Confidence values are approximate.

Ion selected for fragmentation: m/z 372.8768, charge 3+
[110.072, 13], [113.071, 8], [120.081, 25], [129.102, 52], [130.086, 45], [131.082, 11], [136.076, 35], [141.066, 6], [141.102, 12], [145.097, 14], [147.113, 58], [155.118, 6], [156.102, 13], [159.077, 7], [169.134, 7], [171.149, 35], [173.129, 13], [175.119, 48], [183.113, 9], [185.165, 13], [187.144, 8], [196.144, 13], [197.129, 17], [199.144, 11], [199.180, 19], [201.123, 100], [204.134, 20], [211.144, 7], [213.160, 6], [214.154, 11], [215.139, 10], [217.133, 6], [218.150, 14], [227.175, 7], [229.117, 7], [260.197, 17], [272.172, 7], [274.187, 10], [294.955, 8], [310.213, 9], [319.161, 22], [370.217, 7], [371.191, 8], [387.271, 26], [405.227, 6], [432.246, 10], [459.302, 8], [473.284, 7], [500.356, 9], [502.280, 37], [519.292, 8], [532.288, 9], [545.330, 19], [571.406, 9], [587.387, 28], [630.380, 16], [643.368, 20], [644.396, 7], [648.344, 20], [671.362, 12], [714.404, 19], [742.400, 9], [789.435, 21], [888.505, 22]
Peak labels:
mz,ion
147.11,y(1)
218.15,y(2)
183.11,y(3)^2
519.29,y(5)
789.44,y(7)
888.51,y(8)
229.12,b(2)
129.10,y(1)-H2O
130.09,y(1)-NH3
201.12,a(2)
370.22,internal VNR
120.08,imm. F
Rank 1: DIVNRPGFAK, 99%
Modified residues: none
Molecular formula: C50H81N15O14
Share of listed intensity explained: 34%
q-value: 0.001
Residues whose order the peaks leave open: D1-I2, N4-R5, P6-G7

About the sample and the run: Organisms in this study: Spodoptera frugiperda and Trichoplusia ni. Experimental condition: strain: Sf21; material: cells; extract: tryptic peptides, high pH reversed-phase prefractionated; method: MaxQuant Andromeda peak list, HCD FTMS. The peptides come from proteins digested with trypsin. Multiply charged fragments may be listed at their singly charged m/z, since the data were charge-deconvoluted.